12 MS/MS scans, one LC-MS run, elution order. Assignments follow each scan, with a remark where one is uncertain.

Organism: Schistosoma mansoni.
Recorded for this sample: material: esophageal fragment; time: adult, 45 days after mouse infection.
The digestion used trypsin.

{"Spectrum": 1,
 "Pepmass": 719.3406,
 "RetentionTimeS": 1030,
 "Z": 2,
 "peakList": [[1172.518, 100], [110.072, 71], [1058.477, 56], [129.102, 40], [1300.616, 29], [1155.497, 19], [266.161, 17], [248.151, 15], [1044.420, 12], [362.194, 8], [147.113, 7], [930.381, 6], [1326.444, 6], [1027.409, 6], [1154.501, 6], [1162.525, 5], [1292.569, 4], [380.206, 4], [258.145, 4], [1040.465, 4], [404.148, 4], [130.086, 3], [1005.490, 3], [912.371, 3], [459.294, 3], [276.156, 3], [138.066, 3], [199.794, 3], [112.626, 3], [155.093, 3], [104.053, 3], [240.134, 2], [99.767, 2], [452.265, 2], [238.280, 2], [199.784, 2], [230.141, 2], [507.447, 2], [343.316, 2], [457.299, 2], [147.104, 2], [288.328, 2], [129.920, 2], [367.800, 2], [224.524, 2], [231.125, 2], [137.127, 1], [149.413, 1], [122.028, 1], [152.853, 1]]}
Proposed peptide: HKNPNTGVYEEK + a sodium ion in place of a proton (+21.982 Da) (site open) (possible)
Marked peaks:
  110.072 H immonium
  129.102 y1-H2O
  130.086 y1-NH3
  147.113 y1
  248.151 b2-H2O
  258.145 y2-H2O
  266.161 b2
  276.156 y2
  362.194 b3-H2O
  380.206 b3
  1040.465 y9-H2O
  1058.477 y9
  1154.501 y10-H2O
  1155.497 y10-NH3
  1162.525 b10
  1172.518 y10
  1300.616 y11

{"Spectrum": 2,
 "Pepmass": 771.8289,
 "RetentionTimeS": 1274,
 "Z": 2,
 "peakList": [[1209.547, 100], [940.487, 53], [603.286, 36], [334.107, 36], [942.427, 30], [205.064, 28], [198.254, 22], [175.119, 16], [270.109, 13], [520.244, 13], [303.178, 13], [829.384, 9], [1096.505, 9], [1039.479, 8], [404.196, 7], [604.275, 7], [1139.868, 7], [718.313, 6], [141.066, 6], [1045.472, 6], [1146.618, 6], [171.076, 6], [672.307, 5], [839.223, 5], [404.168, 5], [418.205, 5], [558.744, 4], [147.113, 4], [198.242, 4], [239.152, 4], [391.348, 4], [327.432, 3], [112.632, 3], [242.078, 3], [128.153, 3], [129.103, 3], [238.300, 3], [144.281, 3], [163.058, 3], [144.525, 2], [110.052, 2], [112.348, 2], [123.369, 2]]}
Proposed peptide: M[Oxidation]GEP[Oxidation]GPP[Oxidation]GPAGEDGAR (likely)
Marked peaks:
  141.066 b2-CH4SO
  171.076 internal-P[Oxidation]G
  175.119 y1
  205.064 b2
  270.109 b3-CH4SO
  303.178 y3
  334.107 b3
  418.205 y4
  520.244 y11^2
  604.275 y6
  829.384 y9
  942.427 y10
  1039.479 y11
  1096.505 y12
  1209.547 y13

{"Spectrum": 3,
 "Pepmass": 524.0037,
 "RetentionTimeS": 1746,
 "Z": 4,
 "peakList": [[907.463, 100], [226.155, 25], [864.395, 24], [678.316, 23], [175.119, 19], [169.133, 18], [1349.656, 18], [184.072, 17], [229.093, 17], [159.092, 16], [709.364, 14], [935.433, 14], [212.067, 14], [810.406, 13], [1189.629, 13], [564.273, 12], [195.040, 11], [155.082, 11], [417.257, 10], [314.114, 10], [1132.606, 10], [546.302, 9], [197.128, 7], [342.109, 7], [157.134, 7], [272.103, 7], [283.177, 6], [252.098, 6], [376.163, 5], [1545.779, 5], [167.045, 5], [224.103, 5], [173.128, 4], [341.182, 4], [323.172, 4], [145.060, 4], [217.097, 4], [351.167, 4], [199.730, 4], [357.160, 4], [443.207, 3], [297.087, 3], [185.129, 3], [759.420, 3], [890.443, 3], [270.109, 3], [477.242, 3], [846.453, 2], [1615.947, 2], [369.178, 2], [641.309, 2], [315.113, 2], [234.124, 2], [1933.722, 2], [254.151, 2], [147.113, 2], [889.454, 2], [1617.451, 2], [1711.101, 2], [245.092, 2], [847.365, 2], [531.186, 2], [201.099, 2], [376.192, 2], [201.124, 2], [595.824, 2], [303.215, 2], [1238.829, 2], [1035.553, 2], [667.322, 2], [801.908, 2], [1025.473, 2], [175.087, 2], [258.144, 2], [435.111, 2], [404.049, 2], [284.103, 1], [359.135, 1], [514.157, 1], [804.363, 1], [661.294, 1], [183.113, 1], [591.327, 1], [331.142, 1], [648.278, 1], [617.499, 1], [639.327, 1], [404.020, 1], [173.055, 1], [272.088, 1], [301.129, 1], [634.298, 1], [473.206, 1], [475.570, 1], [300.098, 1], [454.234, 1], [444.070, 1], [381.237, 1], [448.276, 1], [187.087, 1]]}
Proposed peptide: NNFN[Deamidated]GPVC[Carbamidomethyl]GPKPTYENKR (probable)
Marked peaks:
  145.060 internal-N[Deamidated]G-CO
  155.082 internal-GP
  169.133 internal-PV-CO
  173.055 internal-N[Deamidated]G
  175.119 y1
  197.128 internal-PV
  201.099 a2
  212.067 b2-NH3
  226.155 internal-PK
  229.093 b2
  254.151 internal-GPV
  270.109 internal-N[Deamidated]GP
  283.177 internal-GPK
  303.215 y2
  315.113 internal-C[Carbamidomethyl]GP
  357.160 internal-PVC[Carbamidomethyl]
  359.135 b3-NH3
  369.178 internal-N[Deamidated]GPV
  376.163 b3
  417.257 y3
  443.207 internal-C[Carbamidomethyl]GPK
  454.234 y7^2
  531.186 b5-NH3
  546.302 y4
  639.327 internal-PVC[Carbamidomethyl]GPK
  709.364 y5
  801.908 y14^2
  810.406 y6
  889.454 y7-H2O
  890.443 y7-NH3
  907.463 y7
  1035.553 y8
  1132.606 y9
  1189.629 y10
  1349.656 y11
  1545.779 y13

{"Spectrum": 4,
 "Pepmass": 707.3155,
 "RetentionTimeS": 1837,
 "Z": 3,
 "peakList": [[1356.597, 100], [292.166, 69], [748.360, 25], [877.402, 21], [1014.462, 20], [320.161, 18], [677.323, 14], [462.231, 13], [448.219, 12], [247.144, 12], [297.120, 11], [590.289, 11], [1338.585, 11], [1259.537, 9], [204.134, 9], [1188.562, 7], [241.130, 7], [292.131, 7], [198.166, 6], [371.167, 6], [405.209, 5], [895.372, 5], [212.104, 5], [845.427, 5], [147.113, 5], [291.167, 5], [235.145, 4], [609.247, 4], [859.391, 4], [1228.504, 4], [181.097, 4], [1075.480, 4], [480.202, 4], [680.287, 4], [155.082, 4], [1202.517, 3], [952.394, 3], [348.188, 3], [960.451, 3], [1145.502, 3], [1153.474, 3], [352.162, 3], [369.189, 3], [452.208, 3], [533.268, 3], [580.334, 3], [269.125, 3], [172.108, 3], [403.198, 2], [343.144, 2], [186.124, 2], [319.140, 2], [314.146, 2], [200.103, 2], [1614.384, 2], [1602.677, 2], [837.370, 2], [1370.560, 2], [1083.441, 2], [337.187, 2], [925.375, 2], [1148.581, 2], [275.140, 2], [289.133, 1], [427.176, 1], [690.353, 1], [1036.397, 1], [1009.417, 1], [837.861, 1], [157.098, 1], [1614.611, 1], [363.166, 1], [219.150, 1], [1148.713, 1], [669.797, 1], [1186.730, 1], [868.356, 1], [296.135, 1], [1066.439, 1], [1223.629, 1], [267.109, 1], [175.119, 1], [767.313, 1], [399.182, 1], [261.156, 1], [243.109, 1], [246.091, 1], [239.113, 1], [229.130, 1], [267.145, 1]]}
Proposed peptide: [Carbamidomethyl]-VYQAGGMPGGMHEASGAGGGSGK (probable)
Marked peaks:
  147.113 y1
  155.082 internal-PG
  157.098 b1
  172.108 internal-QA-CO
  186.124 y2-H2O
  200.103 internal-QA
  204.134 y2
  212.104 internal-PGG
  239.113 internal-HE-CO
  243.109 internal-GAGG
  246.091 internal-GGM
  267.109 internal-HE
  291.167 y3
  292.131 internal-YQ
  292.166 a2
  314.146 internal-QAGG
  320.161 b2
  343.144 internal-GGMP
  348.188 y4
  363.166 internal-YQA
  405.209 y5
  448.219 b3
  462.231 y6
  480.202 internal-PGGMH
  533.268 y7
  590.289 y8
  609.247 internal-PGGMHE
  669.797 y16-H2O^2
  677.323 y9
  748.360 y10
  859.391 y11-H2O
  877.402 y11
  1014.462 y12
  1145.502 y13
  1202.517 y14
  1259.537 y15
  1338.585 y16-H2O
  1356.597 y16

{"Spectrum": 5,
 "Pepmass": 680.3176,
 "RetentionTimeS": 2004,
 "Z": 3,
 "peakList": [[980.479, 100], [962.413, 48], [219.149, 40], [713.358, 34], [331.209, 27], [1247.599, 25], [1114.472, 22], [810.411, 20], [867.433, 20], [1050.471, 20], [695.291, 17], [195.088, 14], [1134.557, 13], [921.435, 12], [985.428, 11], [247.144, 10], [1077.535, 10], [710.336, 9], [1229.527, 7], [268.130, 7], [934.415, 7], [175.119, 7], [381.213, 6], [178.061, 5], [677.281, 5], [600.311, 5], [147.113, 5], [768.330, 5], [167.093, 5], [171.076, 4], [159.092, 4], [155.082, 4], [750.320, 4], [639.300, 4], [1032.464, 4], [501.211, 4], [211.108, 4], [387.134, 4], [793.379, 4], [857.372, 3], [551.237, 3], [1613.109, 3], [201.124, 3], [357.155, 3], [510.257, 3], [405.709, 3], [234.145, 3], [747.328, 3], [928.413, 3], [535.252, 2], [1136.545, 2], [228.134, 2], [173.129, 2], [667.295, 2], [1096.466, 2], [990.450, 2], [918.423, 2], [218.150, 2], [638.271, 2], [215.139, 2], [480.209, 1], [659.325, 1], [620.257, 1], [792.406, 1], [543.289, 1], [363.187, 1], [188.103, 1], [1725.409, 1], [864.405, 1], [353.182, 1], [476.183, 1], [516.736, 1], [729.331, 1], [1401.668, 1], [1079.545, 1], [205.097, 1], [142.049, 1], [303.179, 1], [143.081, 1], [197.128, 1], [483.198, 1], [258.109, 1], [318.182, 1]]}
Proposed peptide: GHP[Oxidation]GWSGPP[Oxidation]GPP[Oxidation]GPP[Oxidation]GPDGVR (likely)
Marked peaks:
  143.081 internal-P[Oxidation]G-CO
  155.082 internal-GP
  159.092 W immonium
  167.093 a2
  171.076 internal-P[Oxidation]G
  175.119 y1
  195.088 b2
  211.108 internal-PP[Oxidation]
  268.130 internal-GPP[Oxidation]
  331.209 y3
  357.155 internal-P[Oxidation]GW
  405.709 y8^2
  480.209 internal-PP[Oxidation]GPD
  501.211 internal-P[Oxidation]GWSG
  535.252 internal-PP[Oxidation]GPP[Oxidation]G
  543.289 y5
  551.237 b5
  600.311 y6
  620.257 b6-H2O
  638.271 b6
  667.295 a7
  677.281 b7-H2O
  695.291 b7
  713.358 y7
  792.406 y8-H2O
  793.379 y8-NH3
  810.411 y8
  867.433 y9
  934.415 a10
  962.413 b10
  980.479 y10
  1077.535 y11
  1134.557 y12
  1229.527 b13
  1247.599 y13
  1401.668 y15

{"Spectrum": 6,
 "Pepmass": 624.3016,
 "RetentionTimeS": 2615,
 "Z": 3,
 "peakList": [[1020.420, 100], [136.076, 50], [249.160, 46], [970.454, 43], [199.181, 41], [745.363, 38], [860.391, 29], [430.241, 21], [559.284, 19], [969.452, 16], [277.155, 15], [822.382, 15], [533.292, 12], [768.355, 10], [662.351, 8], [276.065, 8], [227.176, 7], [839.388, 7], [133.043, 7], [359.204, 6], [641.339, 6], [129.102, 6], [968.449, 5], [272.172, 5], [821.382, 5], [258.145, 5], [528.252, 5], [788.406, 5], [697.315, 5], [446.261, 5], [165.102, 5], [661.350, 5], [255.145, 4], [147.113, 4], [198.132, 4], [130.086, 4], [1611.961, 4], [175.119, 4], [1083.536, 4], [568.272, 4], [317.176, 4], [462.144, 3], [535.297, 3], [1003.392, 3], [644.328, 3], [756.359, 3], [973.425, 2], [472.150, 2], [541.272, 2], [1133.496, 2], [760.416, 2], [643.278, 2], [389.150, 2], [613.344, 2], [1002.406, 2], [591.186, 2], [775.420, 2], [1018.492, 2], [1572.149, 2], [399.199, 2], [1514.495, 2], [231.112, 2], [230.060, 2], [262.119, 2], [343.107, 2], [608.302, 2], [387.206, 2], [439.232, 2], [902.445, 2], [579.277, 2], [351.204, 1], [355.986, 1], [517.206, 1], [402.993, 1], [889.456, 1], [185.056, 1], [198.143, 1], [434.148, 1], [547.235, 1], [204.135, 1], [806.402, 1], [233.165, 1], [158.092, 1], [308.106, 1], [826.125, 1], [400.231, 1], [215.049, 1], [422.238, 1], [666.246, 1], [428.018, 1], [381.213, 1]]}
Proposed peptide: RNEQLFNEAAEEYTR selected as M+1 (probable)
Marked peaks:
  136.076 Y immonium
  158.092 y1-NH3
  175.119 y1
  439.232 y3
  528.252 b4
  568.272 y4
  613.344 a5
  641.339 b5
  697.315 y5
  760.416 a6
  768.355 y6
  788.406 b6
  821.382 y7-H2O
  822.382 y7-H2O 13C
  839.388 y7
  902.445 b7
  968.449 y8
  969.452 y8 13C

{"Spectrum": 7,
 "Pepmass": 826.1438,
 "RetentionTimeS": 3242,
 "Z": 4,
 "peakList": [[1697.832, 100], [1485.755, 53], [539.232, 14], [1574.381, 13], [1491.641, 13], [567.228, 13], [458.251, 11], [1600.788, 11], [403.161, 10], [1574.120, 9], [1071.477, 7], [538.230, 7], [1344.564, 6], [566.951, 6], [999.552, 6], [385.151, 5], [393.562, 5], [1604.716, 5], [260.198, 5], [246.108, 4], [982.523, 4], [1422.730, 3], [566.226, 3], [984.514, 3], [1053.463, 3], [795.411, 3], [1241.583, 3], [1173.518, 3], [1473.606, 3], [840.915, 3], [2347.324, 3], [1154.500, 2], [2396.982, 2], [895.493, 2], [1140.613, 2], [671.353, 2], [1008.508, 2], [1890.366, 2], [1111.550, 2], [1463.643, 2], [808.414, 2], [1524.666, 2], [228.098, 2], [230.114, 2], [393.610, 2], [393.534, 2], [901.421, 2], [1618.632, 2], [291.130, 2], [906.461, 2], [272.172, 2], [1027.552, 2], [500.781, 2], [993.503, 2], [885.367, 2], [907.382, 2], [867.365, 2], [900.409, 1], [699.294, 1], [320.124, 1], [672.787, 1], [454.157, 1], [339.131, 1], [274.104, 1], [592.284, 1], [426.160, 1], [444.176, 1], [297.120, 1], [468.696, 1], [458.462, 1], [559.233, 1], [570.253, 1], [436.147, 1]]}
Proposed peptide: SGTSETGQHSVTN[Deamidated]GFIPDGSNVESNLARPWR (likely)
Marked peaks:
  228.098 b3-H2O
  246.108 b3
  274.104 internal-TN[Deamidated]G
  320.124 internal-N[Deamidated]GF
  444.176 b5-H2O
  458.251 y3
  570.253 internal-PDGSNV
  671.353 y11^2
  672.787 b14^2
  840.915 y15-NH3^2
  867.365 b9-H2O
  885.367 b9
  895.493 y7-NH3
  982.523 y8-NH3
  999.552 y8
  1053.463 b11-H2O
  1071.477 b11
  1111.550 y9-NH3
  1154.500 b12-H2O
  1344.564 b14
  1463.643 a15
  1473.606 b15-H2O
  1485.755 y13
  1491.641 b15
  1600.788 y14
  1604.716 b16
  1697.832 y15

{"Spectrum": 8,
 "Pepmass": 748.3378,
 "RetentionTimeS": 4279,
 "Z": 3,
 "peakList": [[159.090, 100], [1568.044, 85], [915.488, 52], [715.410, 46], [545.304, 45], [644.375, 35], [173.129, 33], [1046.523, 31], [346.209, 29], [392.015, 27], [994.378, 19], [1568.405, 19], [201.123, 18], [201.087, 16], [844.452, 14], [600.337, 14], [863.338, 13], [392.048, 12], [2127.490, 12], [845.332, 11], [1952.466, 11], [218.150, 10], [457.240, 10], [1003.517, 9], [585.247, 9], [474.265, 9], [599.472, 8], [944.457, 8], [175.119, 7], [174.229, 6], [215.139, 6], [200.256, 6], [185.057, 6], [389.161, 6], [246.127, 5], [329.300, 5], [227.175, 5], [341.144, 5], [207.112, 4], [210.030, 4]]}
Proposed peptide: TVC[Carbamidomethyl]GGGAMEMW[Oxidation]MAEAVAQGAAK selected as M+1 (possible); TVC[Carbamidomethyl]GGGAMEMWM[Oxidation]AEAVAQGAAK selected as M+1 (unlikely); TVC[Carbamidomethyl]GGGAMEM[Oxidation]WMAEAVAQGAAK selected as M+1 (unlikely)
Marked peaks (best match):
  159.090 W immonium
  173.129 a2
  201.087 internal-AE
  201.123 b2
  218.150 y2
  346.209 y4
  457.240 y5-NH3
  474.265 y5
  545.304 y6
  585.247 b7-H2O
  644.375 y7
  715.410 y8
  844.452 y9
  845.332 b9-H2O
  863.338 b9
  915.488 y10
  994.378 b10
  1046.523 y11

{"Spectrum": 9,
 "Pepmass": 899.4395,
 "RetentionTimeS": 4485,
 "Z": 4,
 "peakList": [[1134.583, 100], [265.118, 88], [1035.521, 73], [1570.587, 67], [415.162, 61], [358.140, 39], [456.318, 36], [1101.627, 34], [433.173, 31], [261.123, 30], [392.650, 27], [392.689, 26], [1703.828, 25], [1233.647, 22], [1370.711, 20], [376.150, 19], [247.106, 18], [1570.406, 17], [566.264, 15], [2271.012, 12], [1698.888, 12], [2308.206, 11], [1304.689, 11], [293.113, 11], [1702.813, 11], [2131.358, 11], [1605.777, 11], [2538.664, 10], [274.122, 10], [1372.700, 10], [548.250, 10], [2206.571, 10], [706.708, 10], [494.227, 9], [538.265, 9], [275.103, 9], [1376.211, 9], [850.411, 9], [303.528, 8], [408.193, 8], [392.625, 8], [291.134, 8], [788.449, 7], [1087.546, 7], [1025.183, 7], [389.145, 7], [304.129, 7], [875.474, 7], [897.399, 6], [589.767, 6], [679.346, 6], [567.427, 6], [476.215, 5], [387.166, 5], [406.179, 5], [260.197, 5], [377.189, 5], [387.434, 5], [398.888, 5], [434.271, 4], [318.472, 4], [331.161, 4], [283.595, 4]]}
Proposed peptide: EYTGAPYFSAISALHC[Carbamidomethyl]GADLVHVVC[Carbamidomethyl]SASSSPVIK selected as M+1 (probable)
Marked peaks:
  260.197 y2
  265.118 a2
  275.103 b2-H2O
  293.113 b2
  376.150 b3-H2O
  408.193 internal-PYF
  433.173 b4-H2O
  456.318 y4
  566.264 internal-PYFSA
  679.346 internal-PYFSAI
  788.449 y8
  1035.521 y10
  1134.583 y11
  1233.647 y12
  1370.711 y13

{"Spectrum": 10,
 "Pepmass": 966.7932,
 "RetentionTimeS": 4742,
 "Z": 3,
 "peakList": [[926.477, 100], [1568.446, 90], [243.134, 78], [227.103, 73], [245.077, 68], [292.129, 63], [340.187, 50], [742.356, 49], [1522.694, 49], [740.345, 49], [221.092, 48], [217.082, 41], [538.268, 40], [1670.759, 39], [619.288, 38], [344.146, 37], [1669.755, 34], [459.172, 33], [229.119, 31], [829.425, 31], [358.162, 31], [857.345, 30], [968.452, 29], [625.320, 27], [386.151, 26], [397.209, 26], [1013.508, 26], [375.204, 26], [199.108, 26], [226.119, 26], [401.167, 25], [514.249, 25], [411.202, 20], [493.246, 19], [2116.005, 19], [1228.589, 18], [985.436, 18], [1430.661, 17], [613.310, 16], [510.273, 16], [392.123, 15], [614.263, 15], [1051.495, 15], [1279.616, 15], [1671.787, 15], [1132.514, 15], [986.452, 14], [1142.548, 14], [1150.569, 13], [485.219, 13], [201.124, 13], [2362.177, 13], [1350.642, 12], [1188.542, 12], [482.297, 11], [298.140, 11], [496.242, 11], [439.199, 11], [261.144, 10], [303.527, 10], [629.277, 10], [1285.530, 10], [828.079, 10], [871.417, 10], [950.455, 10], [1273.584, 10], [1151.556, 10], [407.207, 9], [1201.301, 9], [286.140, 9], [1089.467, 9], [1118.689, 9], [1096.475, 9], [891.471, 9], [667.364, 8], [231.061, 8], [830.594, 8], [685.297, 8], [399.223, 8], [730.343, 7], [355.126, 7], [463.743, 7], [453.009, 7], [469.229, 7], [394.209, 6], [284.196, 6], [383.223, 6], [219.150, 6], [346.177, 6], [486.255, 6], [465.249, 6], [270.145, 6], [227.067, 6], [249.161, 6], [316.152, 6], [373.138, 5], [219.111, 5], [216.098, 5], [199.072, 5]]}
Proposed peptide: YGAFVKPQC[Carbamidomethyl]VEAGDFPELGIDDLDEI selected as M+1 (probable)
Marked peaks:
  221.092 b2
  243.134 y2-H2O
  261.144 y2
  284.196 internal-LGI
  286.140 internal-GID
  292.129 b3
  340.187 internal-PEL
  344.146 internal-IDD
  358.162 y3-H2O
  373.138 internal-EAGD
  375.204 internal-GAFV
  386.151 internal-PQC[Carbamidomethyl]
  397.209 internal-PELG
  399.223 internal-LGID
  401.167 internal-GIDD
  411.202 a4
  439.199 b4
  459.172 internal-DDLD
  485.219 internal-PQC[Carbamidomethyl]V
  510.273 a5
  538.268 b5
  614.263 internal-PQC[Carbamidomethyl]VE
  625.320 internal-PELGID
  685.297 internal-PQC[Carbamidomethyl]VEA
  871.417 y8-H2O
  891.471 b8
  1051.495 b9
  1150.569 b10
  1228.589 y11
  1279.616 b11
  1350.642 b12
  1522.694 b14
  1669.755 b15
  1670.759 b15 13C

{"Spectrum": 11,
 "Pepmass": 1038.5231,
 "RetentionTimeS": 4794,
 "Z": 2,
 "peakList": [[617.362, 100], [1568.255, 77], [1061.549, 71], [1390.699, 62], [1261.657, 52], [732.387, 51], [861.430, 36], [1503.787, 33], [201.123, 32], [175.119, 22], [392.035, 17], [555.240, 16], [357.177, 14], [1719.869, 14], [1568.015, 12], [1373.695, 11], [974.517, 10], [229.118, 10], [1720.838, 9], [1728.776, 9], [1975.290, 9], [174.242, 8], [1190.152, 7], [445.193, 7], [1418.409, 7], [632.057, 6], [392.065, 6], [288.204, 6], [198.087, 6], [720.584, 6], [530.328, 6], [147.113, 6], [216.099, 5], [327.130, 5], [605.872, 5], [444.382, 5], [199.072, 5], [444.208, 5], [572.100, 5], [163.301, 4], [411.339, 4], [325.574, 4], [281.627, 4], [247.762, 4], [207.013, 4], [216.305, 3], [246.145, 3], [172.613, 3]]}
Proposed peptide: DLQSEIESLSLEN[Deamidated]SELIR (confident)
Marked peaks:
  175.119 y1
  198.087 internal-QS-H2O
  201.123 a2
  216.099 internal-QS
  229.118 b2
  288.204 y2
  357.177 b3
  444.208 b4
  445.193 internal-SLEN[Deamidated]
  530.328 y4
  555.240 b5-H2O
  617.362 y5
  732.387 y6
  861.430 y7
  974.517 y8
  1061.549 y9
  1261.657 y11
  1373.695 y12-NH3
  1390.699 y12
  1503.787 y13
  1719.869 y15

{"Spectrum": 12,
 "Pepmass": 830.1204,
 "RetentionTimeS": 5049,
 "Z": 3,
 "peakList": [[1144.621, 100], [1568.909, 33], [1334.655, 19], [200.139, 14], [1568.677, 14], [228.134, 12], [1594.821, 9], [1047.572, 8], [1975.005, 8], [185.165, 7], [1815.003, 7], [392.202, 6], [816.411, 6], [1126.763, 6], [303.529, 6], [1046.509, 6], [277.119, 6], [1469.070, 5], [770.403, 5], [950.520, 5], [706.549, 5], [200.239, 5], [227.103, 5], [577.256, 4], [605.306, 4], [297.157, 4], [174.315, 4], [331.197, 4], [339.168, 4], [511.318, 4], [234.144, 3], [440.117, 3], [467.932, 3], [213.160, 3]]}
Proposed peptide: NLQISDVFEIAIPPPETIIYSK selected as M+1 (probable)
Marked peaks:
  200.139 a2
  227.103 internal-PE
  228.134 b2
  234.144 y2
  277.119 internal-FE
  339.168 b3-NH3
  770.403 b7
  950.520 y8
  1046.509 b9
  1047.572 y9
  1144.621 y10